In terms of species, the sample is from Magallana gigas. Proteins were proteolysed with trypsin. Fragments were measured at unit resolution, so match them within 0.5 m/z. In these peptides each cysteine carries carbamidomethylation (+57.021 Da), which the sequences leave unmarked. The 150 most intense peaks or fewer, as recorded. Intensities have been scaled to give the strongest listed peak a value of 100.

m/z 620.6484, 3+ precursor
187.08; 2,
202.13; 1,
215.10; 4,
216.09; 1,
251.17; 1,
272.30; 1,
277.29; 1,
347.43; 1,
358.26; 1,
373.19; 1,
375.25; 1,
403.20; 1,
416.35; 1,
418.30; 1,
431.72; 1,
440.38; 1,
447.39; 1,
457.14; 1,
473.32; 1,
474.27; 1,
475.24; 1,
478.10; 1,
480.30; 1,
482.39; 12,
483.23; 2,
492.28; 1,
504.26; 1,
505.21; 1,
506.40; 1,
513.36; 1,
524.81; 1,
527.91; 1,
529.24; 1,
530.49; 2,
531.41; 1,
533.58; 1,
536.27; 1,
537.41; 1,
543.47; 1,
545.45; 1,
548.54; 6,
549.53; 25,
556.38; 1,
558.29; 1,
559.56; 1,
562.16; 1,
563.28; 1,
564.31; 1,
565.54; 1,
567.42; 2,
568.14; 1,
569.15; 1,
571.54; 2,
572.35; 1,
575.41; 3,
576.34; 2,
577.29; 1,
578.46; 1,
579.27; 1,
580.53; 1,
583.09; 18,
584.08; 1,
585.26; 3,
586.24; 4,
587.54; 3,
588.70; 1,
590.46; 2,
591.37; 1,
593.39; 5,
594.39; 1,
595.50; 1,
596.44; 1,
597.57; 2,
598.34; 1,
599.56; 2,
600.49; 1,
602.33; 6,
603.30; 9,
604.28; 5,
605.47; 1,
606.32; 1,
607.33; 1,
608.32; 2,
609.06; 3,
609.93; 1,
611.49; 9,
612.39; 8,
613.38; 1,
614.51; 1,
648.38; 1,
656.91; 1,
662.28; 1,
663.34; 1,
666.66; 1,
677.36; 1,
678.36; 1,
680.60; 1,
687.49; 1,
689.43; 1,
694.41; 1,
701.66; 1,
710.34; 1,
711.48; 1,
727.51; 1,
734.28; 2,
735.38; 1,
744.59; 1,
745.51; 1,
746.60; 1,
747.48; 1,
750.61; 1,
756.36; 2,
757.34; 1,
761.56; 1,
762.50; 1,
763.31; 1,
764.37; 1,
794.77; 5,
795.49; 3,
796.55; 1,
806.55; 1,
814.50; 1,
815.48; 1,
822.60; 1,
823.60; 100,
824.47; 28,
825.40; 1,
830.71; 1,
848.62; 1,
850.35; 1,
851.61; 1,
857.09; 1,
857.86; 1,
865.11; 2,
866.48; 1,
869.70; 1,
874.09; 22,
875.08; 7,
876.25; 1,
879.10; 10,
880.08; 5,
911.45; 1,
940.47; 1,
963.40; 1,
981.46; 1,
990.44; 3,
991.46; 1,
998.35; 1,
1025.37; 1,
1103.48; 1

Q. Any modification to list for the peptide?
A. Negative.

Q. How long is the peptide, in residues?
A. Length: 18 residues.

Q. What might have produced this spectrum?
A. ITGPNEVTVSKADGSQEK (confidence 0.99)

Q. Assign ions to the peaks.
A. 215.10: b2; 548.54: y5; 549.53: y16^3; 575.41: y11^2; 583.09: y17^3; 599.56: b12^2; 823.60: y16^2; 865.11: y17-H2O^2; 874.09: y17^2

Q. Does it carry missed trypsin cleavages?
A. Count: 1. Location: after K11.

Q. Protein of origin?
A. Dihydrolipoyl dehydrogenase (CGI_10028528, K1Q330), residues 1244 to 1261; the same sequence is also encoded elsewhere (other genes: 2).

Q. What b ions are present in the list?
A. b2 and b12.